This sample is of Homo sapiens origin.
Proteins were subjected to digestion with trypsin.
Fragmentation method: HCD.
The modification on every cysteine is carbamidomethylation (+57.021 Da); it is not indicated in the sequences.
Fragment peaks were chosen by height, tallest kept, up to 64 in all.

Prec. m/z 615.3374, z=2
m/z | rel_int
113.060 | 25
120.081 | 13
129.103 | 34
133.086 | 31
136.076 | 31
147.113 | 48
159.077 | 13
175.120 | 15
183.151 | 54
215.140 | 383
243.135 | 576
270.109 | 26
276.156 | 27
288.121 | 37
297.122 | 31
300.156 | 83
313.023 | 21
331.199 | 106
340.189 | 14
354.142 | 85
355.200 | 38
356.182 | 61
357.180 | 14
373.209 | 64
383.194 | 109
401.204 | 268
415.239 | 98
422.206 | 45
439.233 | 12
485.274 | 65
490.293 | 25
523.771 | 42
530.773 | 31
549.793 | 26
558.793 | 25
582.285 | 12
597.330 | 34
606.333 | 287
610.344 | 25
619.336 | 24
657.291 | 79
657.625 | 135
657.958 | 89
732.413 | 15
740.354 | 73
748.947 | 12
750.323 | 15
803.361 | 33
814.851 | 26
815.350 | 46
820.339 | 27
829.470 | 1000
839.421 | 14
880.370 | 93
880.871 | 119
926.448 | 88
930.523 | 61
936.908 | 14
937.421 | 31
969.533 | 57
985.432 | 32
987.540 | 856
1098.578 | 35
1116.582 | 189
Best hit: IEGTPLETIQ[Deamidated]K
Reliability: 99%
Alternatives: none found
Modified residues: deamidation on Q10
Elemental formula: C54H92N12O20
Monoisotopic mass: 1228.6551 Da
Precursor error: +4.2 ppm
Intensity explained: 72%
Cleavages seen: 9 of 10
Stretches of unproven order: T8-I9
Fragment assignments:
829.470,y7
987.540,y9
243.135,b2
215.140,a2
606.333,p-H2O(2+)
401.204,b4
1116.582,y10
383.194,b4-H2O
415.239,y7(2+)
300.156,b3
373.209,a4
930.523,y8
969.533,y9-H2O
147.113,y1
288.121,internal EGT
1098.578,y10-H2O
129.103,y1-H2O
276.156,y2
549.793,y10-H2O(2+)
270.109,internal EGT-H2O
490.293,y4
558.793,y10(2+)
619.336,y5
732.413,y6
340.189,internal PLE
159.077,internal GT